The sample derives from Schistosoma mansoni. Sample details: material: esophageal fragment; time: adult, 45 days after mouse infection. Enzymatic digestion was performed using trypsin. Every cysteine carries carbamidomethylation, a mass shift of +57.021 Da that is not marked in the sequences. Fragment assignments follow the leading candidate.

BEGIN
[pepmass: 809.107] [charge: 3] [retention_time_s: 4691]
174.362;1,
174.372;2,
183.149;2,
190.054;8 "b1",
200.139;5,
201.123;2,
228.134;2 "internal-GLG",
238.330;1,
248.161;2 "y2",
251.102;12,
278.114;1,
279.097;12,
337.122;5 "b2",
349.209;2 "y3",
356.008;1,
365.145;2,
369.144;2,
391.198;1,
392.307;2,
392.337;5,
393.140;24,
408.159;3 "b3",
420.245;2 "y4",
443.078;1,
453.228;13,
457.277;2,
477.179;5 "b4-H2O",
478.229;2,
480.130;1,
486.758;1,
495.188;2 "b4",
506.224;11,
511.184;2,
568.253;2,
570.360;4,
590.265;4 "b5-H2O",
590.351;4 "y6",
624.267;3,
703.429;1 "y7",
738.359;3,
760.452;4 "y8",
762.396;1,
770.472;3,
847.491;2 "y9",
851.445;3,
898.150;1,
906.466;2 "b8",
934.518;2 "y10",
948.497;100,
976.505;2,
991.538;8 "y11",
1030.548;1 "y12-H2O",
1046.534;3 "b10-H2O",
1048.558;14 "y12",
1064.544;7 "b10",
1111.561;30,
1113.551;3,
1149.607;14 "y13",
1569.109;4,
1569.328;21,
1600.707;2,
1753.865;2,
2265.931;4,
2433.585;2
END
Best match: [Acetyl]-M[Oxidation]FASLKGLSAIVTGGSSGLGLATTK
Estimated probability: 99%
Next best: n/a
Modifications: acetylation on the N-terminus and oxidation on M1
Calculated monoisotopic mass: 2424.2934 Da
Matched intensity: 24%
Backbone bonds with an ion: 17 of 24
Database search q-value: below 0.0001
Precursor neutral mass: 2424.299 Da
Likely also present: DYNLYPIAVDFMR (2+), giving 279.097 is b2 | 393.140 is b3 | 453.228 is y3 | 506.224 is b4 | 568.253 is y4 | 738.359 is y6 | 851.445 is y7 | 948.497 is y8 | 1111.561 is y9